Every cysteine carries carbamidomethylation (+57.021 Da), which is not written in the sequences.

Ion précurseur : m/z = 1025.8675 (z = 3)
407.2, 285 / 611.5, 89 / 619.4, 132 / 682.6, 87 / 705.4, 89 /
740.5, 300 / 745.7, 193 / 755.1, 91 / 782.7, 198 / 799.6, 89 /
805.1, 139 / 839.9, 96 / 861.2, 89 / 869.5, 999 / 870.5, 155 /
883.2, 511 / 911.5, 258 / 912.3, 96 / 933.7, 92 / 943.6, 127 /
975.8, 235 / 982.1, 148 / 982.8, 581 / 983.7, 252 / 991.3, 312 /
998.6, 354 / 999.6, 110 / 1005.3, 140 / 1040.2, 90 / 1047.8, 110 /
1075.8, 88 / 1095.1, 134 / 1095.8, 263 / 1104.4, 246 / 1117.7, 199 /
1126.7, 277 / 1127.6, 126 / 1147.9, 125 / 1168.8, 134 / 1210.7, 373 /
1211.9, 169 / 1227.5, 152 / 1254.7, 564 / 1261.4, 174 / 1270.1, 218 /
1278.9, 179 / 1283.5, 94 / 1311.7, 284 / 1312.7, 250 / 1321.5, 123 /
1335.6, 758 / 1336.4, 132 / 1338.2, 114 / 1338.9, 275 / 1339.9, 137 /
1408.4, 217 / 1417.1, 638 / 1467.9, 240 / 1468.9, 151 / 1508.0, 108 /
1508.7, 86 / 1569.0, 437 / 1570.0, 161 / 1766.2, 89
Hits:
1. VRELLEEEQQGPVTEQDIISYVLYPK [high, 99%]
Molecular formula: C138H219N33O46
Mass error: -0.2 ppm
Matched intensity: 77%
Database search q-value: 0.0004
Protein match: Pyruvate carboxylase (pycA, A0A0H3JRU9)
Position in protein: 958-983
Fragment ions: 407.2 y3; 611.5 b5; 619.4 y5; 740.5 b6; 782.7 y6; 805.1 b14++; 869.5 y7 or b7; 883.2 y15++; 911.5 y16++; 933.7 b16++; 975.8 y17++; 982.1 b17-H2O++; 982.8 y8; 983.7 y8 isotope; 991.3 b17++; 998.6 b8; 999.6 b8 isotope; 1047.8 b18++; 1095.1 b19-H2O++ or y19-H2O++; 1095.8 y9; 1104.4 y19++ or b19++; 1126.7 b9; 1127.6 b9 isotope; 1147.9 b20++; 1168.8 y20++; 1210.7 y10; 1254.7 b10; 1278.9 b22++; 1311.7 b11; 1312.7 b11 isotope; 1335.6 b23++; 1338.9 y11; 1339.9 y11 isotope; 1417.1 b24++; 1467.9 y12; 1468.9 y12 isotope; 1508.0 b13; 1569.0 y13; 1570.0 y13 isotope

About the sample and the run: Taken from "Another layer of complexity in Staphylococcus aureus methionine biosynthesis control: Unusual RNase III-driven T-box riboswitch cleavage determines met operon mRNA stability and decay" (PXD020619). Organism of origin: Staphylococcus aureus subsp. aureus str. Newman. Experimental condition: strain: Newman; material: cells; medium: chemically defined medium without methionine; treatment: methionine addition after methionine deprivation; dose: 10 mM methionine. Proteins were proteolysed with trypsin. Fragment tolerance: 0.5 m/z.